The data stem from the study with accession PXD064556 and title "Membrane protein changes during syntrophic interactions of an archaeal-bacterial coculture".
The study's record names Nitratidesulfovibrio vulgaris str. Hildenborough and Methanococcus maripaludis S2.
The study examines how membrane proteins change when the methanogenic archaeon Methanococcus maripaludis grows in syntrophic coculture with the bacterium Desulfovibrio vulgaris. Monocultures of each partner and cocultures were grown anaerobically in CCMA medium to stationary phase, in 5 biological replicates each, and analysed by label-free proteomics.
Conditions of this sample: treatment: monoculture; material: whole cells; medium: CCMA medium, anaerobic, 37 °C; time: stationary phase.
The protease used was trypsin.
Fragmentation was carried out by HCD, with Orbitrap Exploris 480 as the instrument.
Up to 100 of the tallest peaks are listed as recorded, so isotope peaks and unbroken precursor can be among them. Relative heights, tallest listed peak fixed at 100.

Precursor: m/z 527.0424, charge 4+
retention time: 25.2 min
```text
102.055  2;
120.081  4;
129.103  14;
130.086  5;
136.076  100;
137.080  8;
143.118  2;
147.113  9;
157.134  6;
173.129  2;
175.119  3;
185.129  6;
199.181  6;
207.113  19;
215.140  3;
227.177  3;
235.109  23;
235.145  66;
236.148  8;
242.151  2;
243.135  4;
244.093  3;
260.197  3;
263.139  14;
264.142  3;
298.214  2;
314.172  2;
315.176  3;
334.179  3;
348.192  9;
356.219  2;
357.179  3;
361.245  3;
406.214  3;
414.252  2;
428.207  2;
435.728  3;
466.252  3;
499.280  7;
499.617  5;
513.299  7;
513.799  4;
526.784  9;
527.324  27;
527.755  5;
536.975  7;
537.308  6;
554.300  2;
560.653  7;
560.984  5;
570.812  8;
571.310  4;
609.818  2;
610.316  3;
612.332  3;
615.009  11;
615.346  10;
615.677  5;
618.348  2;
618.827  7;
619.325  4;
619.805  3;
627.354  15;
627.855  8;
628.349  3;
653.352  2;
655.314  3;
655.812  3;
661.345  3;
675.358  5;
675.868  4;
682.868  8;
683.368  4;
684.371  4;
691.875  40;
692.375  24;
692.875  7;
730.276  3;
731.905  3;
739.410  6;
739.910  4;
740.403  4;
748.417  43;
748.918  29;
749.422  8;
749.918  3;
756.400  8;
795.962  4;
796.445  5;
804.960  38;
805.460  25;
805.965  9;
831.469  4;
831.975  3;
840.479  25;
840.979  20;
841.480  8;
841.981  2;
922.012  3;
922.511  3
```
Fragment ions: 147.113 -> y_1, 260.197 -> y_2, 361.245 -> y_3, 513.299 -> y_9²⁺, 570.812 -> y_10²⁺, 627.354 -> y_11²⁺, 691.875 -> y_12²⁺, 748.417 -> y_13²⁺, 499.280 -> y_13³⁺, 804.960 -> y_14²⁺, 536.975 -> y_14³⁺, 840.479 -> y_15²⁺, 560.653 -> y_15³⁺, 922.012 -> y_16²⁺, 615.009 -> y_16³⁺, 263.139 -> b_2, 129.103 -> y_1-H2O, 130.086 -> y_1-NH3, 618.348 -> y_11-H2O²⁺, 682.868 -> y_12-H2O²⁺, 739.410 -> y_13-H2O²⁺, 795.962 -> y_14-H2O²⁺, 796.445 -> y_14-NH3²⁺, 831.469 -> y_15-H2O²⁺, 235.145 -> a_2, 157.134 -> internal AL-CO, 185.129 -> internal AL, 199.181 -> internal LL-CO, 207.113 -> internal YA-CO, 215.140 -> internal TI, 227.177 -> internal LL, 235.109 -> internal YA, 243.135 -> internal LE, 298.214 -> internal ALL, 334.179 -> internal VYA, 348.192 -> internal YAL, 356.219 -> internal LLE, 102.055 -> imm(E), 136.076 -> imm(Y), 137.080 -> imm(Y) iso1, 236.148 -> a_2 iso1, 264.142 -> b_2 iso1, 499.617 -> y_13³⁺ iso1, 513.799 -> y_9²⁺ iso1, 537.308 -> y_14³⁺ iso1, 560.984 -> y_15³⁺ iso1, 571.310 -> y_10²⁺ iso1, 615.346 -> y_16³⁺ iso1, 615.677 -> y_16³⁺ iso2, 627.855 -> y_11²⁺ iso1, 683.368 -> y_12-H2O²⁺ iso1, 692.375 -> y_12²⁺ iso1, 692.875 -> y_12²⁺ iso2, 739.910 -> y_13-H2O²⁺ iso1, 748.918 -> y_13²⁺ iso1, 749.422 -> y_13²⁺ iso2, 749.918 -> y_13²⁺ iso3, 805.460 -> y_14²⁺ iso1, 805.965 -> y_14²⁺ iso2, 831.975 -> y_15-H2O²⁺ iso1, 840.979 -> y_15²⁺ iso1, 841.480 -> y_15²⁺ iso2, 841.981 -> y_15²⁺ iso3, 922.511 -> y_16²⁺ iso1
First choice: YVYALLEIDKERGGHTIK - near certain, 99%
PTMs: none
Calculated monoisotopic mass: 2104.1317 Da
Precursor error: +4.2 ppm
Intensity explained: 84%
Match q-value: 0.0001
Protein: HTH cro/C1-type domain-containing protein (MMP1210, Q6LXY4)
Location: 66-83
Residues the ladder does not order: Y1-V2, K10-H15